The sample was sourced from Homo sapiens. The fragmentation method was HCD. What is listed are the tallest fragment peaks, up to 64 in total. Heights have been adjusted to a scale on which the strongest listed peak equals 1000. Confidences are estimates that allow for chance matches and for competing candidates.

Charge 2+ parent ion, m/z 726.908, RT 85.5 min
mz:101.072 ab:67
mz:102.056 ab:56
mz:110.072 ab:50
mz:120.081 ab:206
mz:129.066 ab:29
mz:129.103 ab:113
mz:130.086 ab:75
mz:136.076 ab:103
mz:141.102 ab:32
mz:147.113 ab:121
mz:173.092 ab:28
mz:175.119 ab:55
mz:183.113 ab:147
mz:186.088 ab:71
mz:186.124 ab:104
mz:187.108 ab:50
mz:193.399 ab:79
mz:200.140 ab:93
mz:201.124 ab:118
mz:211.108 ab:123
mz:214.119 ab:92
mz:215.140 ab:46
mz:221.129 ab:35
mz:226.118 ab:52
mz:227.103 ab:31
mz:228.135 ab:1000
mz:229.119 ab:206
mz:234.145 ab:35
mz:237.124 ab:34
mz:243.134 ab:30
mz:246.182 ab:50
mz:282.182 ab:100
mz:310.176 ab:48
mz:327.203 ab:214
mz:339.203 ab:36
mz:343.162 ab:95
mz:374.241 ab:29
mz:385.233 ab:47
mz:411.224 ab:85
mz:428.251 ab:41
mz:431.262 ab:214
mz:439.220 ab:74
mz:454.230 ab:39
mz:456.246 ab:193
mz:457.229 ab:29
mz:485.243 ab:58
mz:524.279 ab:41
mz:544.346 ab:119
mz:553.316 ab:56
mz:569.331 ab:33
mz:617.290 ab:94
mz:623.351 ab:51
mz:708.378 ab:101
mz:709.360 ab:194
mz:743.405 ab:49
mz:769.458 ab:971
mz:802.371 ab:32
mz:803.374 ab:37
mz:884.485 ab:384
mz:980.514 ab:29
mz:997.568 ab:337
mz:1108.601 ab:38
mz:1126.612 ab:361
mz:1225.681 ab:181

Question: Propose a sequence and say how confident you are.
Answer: LNVEIDPQIGQVK (firm, 99%)

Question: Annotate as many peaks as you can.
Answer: Imm-Q at 101.072 | Imm-E at 102.056 | y1-H2O at 129.103 | y1-NH3 at 130.086 | y1 at 147.113 | int. GQ at 186.088 | int. NV-CO at 186.124 | a2 at 200.140 | int. VE-CO at 201.124 | b2-NH3 at 211.108 | int. NV at 214.119 | int. EI-CO at 215.140 | int. PQ at 226.118 | b2 at 228.135 | int. VE at 229.119 | int. EI at 243.134 | y2 at 246.182 | b3-NH3 at 310.176 | b3 at 327.203 | int. PQI at 339.203 | int. NVE at 343.162 | y3 at 374.241 | y7 2+ at 385.233 | a4 at 428.251 | y4 at 431.262 | b4-NH3 at 439.220 | int. IDPQ at 454.230 | b4 at 456.246 | int. VEID at 457.229 | int. PQIGQ at 524.279 | y5 at 544.346 | b5 at 569.331 | int. PQIGQV at 623.351 | y7 at 769.458 | y8 at 884.485 | y9 at 997.568 | y10-H2O at 1108.601 | y10 at 1126.612 | y11 at 1225.681

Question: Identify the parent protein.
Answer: Keratin, type II cytoskeletal 2 oral (KRT76, Q01546), residues 168 to 180; number of other genes with the same peptide: 1.

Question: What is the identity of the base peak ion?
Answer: At m/z 228.135 the ion is b2, which denotes the first 2 residues (LN), charge 1+.

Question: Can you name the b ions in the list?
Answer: b2, b3, b4 and b5.